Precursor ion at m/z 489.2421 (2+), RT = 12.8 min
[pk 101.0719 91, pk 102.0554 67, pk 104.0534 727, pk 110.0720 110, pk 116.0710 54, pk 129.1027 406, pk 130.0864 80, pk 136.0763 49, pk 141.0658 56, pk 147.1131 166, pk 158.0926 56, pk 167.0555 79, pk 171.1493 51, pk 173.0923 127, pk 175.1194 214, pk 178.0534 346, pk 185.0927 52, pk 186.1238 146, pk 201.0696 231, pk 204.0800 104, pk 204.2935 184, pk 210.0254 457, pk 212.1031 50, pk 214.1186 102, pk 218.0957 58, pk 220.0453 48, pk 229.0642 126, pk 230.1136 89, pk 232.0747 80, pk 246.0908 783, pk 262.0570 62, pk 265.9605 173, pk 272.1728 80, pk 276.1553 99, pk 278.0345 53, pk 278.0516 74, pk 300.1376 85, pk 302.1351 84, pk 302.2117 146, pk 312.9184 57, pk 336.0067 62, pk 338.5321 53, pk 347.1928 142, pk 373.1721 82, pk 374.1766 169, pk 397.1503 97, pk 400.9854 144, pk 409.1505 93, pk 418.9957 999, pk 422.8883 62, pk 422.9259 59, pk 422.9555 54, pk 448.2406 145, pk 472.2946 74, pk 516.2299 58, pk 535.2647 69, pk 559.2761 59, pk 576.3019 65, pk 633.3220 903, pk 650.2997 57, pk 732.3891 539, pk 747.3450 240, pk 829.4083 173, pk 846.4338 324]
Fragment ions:
| m/z | ion |
|---|---|
| 147.1131 | y1 |
| 276.1553 | y2 |
| 347.1928 | y3 |
| 448.2406 | y4 |
| 576.3019 | y5 |
| 633.3220 | y6 |
| 732.3891 | y7 |
| 846.4338 | y8 |
| 246.0908 | b2 |
| 129.1027 | y1-H2O |
| 130.0864 | y1-NH3 |
| 559.2761 | y5-NH3 |
| 829.4083 | y8-NH3 |
| 229.0642 | b2-NH3 |
| 218.0957 | a2 |
| 173.0923 | TA internal |
| 186.1238 | NV-CO internal |
| 212.1031 | QT-H2O internal |
| 214.1186 | NV internal |
| 230.1136 | QT internal |
| 302.1351 | TAE internal |
| 101.0719 | immonium Q |
| 102.0554 | immonium E |
| 104.0534 | immonium M |
Candidate peptides:
1. MNVGQTAEK - confident, 99%
Modified residues: none; Molecular formula: C39H68N12O15S; Matched intensity: 51%; Cleavages seen: 8 of 8; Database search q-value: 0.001; Measured neutral mass: 976.470 Da; Specificity: one end was not made by the enzyme; Stretches of unproven order: none

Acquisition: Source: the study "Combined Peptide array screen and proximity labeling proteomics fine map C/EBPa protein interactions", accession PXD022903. The origin of the sample is Homo sapiens. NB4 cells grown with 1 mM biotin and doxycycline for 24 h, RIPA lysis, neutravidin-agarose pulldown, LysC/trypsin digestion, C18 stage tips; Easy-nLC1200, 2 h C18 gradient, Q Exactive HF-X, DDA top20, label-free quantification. Sample details: strain: NB4; material: cells; extract: neutravidin pulldown of biotinylated proteins; method: BioID, label-free DDA, Q Exactive HF-X. Enzymatic digestion was performed using trypsin. Fragmentation: HCD.